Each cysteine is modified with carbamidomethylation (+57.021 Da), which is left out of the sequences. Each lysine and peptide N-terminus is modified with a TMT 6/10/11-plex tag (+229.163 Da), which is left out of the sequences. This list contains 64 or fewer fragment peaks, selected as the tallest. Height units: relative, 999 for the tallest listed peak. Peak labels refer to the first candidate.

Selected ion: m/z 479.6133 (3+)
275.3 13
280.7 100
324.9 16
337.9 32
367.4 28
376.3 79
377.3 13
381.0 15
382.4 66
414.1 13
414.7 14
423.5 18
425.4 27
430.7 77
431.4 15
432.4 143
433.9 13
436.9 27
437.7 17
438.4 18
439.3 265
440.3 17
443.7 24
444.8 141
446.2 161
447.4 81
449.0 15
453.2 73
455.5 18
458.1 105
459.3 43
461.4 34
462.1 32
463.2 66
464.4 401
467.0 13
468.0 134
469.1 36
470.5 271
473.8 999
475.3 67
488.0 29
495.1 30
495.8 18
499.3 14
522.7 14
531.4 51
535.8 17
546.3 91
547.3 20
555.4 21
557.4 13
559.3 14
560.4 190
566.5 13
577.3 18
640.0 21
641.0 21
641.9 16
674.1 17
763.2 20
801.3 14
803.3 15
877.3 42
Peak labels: {"376.3": "y1", "463.2": "y2", "560.4": "y3", "280.7": "y3 2+", "337.9": "y4 2+", "367.4": "b1", "464.4": "b2", "382.4": "b5 2+", "877.3": "b6", "439.3": "b6 2+", "531.4": "b8 2+", "446.2": "b2-H2O or y2-NH3", "473.8": "precursor-H2O 3+", "377.3": "y1 isotope"}
Sequence: HPLADNPSK [0.99]
Modified residues: only the fixed ones
Theoretical neutral mass: 1435.8189 Da
Explained intensity: 56%
Protein's organism: Mus musculus
Order not fixed by the main ion series: L3-D5

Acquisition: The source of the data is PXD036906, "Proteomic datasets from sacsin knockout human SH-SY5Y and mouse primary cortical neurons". The biological material was derived from Mus musculus. Enzyme used for proteolysis: trypsin. Fragmentation: CID. Fragment tolerance: 0.5 m/z.